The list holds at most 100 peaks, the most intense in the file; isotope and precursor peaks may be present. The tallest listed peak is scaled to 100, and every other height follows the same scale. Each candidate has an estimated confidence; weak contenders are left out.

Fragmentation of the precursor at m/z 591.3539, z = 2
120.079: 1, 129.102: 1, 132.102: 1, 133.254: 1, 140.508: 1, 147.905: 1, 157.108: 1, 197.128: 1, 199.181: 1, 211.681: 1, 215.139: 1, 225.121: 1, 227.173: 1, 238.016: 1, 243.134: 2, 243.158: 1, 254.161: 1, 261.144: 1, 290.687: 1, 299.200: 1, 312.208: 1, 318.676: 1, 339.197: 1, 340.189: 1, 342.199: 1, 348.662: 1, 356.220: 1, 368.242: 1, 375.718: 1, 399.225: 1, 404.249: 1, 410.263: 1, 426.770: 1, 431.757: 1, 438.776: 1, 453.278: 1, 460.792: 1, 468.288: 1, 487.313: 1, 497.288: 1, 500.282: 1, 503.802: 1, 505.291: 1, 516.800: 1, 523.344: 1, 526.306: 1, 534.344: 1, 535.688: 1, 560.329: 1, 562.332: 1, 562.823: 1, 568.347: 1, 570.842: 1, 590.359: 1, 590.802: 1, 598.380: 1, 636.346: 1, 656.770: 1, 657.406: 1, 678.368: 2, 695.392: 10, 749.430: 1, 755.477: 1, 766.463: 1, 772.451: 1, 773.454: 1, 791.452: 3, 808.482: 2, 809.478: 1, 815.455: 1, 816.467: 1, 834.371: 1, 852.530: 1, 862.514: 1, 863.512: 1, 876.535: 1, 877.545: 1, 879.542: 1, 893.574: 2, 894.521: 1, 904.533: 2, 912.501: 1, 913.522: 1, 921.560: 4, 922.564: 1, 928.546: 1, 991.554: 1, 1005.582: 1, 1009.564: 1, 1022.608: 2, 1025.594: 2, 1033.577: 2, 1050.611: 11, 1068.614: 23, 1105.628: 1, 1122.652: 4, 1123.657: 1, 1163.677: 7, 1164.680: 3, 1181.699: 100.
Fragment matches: 132.102 y1 +I, 261.144 y2 +E, 487.313 y4 +LI, 772.451 y7 +LGD, 928.546 y8 +R, 1025.594 y9 +P, 254.161 b2 +RP, 410.263 b3 +R, 523.344 b4 +L, 290.687 b5++ +G, 695.392 b6 +D, 808.482 b7 +L, 921.560 b8 +I, 1050.611 b9 +E, 243.134 y2-H2O, 356.220 y3-H2O, 678.368 b6-NH3, 339.197 b6-H2O++, 791.452 b7-NH3, 904.533 b8-NH3, 1033.577 b9-NH3, 516.800 b9-H2O++, 1022.608 a9, 1181.699 precursor, 342.199 internal DLI, 399.225 internal LGDL, 773.454 y7 iso1, 922.564 b8 iso1
Shortlist:
  RPRLGDLIEI | 0.99
PTMs: none; Chemical formula: C52H92N16O15; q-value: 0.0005; Protein match: Phospholipase A and acyltransferase 2 (PLAAT2, Q9NWW9); Neutral mass: 1180.693 Da

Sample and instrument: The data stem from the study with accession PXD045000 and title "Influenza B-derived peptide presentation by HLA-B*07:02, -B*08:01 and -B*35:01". The sample was sourced from Homo sapiens. Enzyme: none (no digestion step). Which instrument? Q Exactive.